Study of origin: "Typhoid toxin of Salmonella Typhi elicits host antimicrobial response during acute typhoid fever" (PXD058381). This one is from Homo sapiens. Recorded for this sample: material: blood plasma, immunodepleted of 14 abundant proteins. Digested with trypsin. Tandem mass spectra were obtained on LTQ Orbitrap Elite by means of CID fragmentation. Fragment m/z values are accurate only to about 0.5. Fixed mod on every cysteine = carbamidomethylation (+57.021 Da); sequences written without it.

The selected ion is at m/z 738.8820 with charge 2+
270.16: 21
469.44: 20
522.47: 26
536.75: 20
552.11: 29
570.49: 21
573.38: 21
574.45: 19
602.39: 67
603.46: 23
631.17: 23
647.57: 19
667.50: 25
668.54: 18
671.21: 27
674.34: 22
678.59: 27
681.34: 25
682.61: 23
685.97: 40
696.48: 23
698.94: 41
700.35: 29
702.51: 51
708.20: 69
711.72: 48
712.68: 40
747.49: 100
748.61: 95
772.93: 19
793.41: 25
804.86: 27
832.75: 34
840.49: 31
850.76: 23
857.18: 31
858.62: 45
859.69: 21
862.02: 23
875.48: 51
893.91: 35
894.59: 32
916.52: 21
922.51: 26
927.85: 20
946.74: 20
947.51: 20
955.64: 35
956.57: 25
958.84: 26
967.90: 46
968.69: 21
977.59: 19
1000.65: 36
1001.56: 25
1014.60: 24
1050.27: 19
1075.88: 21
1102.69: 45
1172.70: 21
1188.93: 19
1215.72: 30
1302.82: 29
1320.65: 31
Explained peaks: y4 = 522.47, y6 = 747.49, y7 = 875.48, y11(2+) = 631.17, b6 = 602.39, b9 = 955.64, b10 = 1102.69, b10(2+) = 552.11, b11 = 1215.72, b12 = 1302.82, y8-17 = 1014.60, y10-17 = 1172.70, b3-18 = 270.16, b6 iso1 = 603.46, b9 iso1 = 956.57
Proposed peptides:
* [Formyl]-TSAGTRQPQFISR - leaning, 80%
* T[Formyl]SAGTRQPQFISR - doubtful, 5%
The peaks do not settle the modification site.
Protein match: Vitronectin (VTN, P04004)